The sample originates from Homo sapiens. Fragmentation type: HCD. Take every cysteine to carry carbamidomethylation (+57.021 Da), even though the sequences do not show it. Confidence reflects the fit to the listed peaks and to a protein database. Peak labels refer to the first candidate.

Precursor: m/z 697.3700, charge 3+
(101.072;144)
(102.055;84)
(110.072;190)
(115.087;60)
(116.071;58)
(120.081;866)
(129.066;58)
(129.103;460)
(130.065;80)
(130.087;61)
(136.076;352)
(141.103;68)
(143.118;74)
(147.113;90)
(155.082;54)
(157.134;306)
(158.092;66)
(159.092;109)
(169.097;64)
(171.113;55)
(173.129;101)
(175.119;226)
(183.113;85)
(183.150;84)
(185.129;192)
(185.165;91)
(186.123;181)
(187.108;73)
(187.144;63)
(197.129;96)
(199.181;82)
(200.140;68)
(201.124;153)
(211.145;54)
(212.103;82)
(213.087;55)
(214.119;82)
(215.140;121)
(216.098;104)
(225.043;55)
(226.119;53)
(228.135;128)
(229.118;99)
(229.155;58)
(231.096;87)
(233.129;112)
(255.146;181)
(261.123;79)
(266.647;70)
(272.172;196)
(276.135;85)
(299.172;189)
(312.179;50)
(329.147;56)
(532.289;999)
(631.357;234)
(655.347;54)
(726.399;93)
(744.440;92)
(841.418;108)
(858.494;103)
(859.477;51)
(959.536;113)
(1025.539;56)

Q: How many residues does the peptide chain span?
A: The peptide is 18 residues long.

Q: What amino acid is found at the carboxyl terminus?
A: R (arginine).

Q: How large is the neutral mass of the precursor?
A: 2089.088 Da, the result of (m/z minus 1.00728) times 3.

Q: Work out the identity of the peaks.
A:
101.072 imm(Q)
102.055 imm(E)
120.081 imm(F)
136.076 imm(Y)
157.134 a2
158.092 y1-NH3
175.119 y1
185.129 b2
186.123 NV-CO internal
187.144 LT-CO internal
197.129 VP internal
200.140 LN-CO internal
201.124 DL-CO internal
213.087 TE-H2O internal
214.119 NV internal
215.140 LT internal
216.098 TN internal
228.135 LN internal
229.118 DL internal
231.096 TE internal
233.129 PY-CO internal
255.146 y2-NH3
261.123 PY internal
266.647 y4^2+
272.172 y2
276.135 FQ internal
299.172 b3
329.147 NVD internal
532.289 y4
631.357 y5
744.440 y6
959.536 y8

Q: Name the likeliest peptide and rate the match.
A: {"ALNVDLTEFQTNLVPYPR": "99%"}

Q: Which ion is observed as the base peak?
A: At m/z 532.289: y4, corresponding to the last 4 residues (PYPR), charge 1+.

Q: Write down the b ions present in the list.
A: b2 and b3.

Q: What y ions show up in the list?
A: y1, y2, y4, y5, y6 and y8.

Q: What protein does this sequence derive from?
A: Tubulin alpha-1A chain (TUBA1A, Q71U36), residues 247 to 264; it is shared, with other genes numbering 7.